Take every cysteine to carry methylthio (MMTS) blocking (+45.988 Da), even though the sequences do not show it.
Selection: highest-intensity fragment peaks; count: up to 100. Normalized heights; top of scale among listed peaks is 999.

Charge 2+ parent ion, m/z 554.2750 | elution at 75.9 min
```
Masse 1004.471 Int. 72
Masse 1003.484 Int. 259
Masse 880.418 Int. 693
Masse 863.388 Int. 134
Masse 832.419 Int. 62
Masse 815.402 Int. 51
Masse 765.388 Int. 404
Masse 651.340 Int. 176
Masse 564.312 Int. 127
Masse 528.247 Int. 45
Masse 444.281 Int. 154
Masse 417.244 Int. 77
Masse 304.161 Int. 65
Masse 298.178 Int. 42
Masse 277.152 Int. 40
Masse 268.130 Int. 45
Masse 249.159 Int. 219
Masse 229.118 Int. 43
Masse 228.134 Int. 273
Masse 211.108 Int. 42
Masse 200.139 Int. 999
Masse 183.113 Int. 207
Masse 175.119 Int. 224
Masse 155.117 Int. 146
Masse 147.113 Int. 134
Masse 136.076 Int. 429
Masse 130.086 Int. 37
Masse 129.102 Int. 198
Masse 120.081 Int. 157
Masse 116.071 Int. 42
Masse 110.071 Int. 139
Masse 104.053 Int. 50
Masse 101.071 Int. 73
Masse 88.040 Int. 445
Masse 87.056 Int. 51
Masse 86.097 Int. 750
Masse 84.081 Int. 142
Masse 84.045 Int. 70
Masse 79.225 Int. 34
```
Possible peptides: {"NLDNSFIER": "near certain, 99%"}
Mods: none | Formula: C47H74N14O17 | Explained intensity: 64% | Bonds covered: 7 of 8 | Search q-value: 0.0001 | Protein match: SIT4-associating protein SAP155 (SAP155, P43612) | Protein's organism: Saccharomyces cerevisiae | Neutral mass: 1106.535 Da
Assigned peaks: 84.05 [imm(E-H2O)], 86.10 [imm(L/I)], 87.06 [a1], 88.04 [imm(D)], 120.08 [imm(F)], 175.12 [y1], 200.14 [a2], 211.11 [b2-NH3], 228.13 [b2], 229.12 [int LD], 304.16 [y2], 417.24 [y3], 564.31 [y4], 651.34 [y5], 765.39 [y6], 863.39 [y7-NH3], 880.42 [y7]

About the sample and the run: The biological source of the sample is Saccharomyces cerevisiae. Experimental condition: material: whole cell lysate, affinity pulldown eluate; medium: YPD; time: mid-exponential phase. Protease: trypsin. Source instrument: Q Exactive.